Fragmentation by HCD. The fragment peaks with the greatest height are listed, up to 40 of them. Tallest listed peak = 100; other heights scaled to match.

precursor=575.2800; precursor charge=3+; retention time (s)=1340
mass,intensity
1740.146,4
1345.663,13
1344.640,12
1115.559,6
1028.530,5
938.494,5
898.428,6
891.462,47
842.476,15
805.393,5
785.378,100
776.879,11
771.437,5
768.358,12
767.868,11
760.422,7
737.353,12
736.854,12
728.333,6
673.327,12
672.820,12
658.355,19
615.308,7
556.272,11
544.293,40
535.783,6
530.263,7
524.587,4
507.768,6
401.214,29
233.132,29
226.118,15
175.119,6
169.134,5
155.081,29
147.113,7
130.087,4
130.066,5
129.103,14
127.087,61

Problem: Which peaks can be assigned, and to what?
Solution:
  127.087 a2
  155.081 b2
  175.119 y1
  226.118 int PQ
  401.214 y3
  530.263 y4
  556.272 y15^3
  615.308 y11^2
  658.355 y5
  672.820 y12^2
  673.327 y12^2+i
  728.333 y13-NH3^2
  736.854 y13^2
  737.353 y13^2+i
  771.437 y6
  785.378 y14^2
  842.476 y7
  1028.530 y9
  1115.559 y10
  1344.640 y12

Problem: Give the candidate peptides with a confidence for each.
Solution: {"GPPQDNSGEALKEPER": 0.99}